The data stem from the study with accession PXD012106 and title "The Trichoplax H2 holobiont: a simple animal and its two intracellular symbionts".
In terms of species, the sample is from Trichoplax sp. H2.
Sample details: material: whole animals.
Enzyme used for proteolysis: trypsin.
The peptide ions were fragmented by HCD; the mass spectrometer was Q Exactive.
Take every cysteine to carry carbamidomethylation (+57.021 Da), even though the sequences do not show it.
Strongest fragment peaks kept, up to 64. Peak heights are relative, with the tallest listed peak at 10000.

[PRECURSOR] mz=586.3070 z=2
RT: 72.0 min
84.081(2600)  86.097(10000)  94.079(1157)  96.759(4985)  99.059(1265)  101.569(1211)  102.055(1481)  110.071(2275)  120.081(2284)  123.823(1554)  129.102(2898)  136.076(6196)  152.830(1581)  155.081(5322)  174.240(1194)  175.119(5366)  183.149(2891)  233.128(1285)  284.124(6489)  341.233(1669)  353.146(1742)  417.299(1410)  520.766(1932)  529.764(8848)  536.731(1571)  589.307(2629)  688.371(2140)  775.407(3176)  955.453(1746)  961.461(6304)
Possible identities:
* LPGESVTQANR	99%
Modifications: none
Monoisotopic mass: 1170.5993 Da
Error: +0.1 ppm
Bond coverage: 6 of 10
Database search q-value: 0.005
Source protein: Intraflagellar transport protein 88 homolog (TRIADDRAFT_56242, B3RXK5)
Position in protein: 95-105
Measured neutral mass: 1170.599 Da
Residues the ladder does not order: G3-E4, T7-N10
Ion assignments:
86.097 → L/I immonium
102.055 → E immonium
155.081 → PG internal
175.119 → y1
183.149 → a2
284.124 → PGE internal
520.766 → y10-H2O^2
529.764 → y10^2
589.307 → y5
688.371 → y6
775.407 → y7
961.461 → y9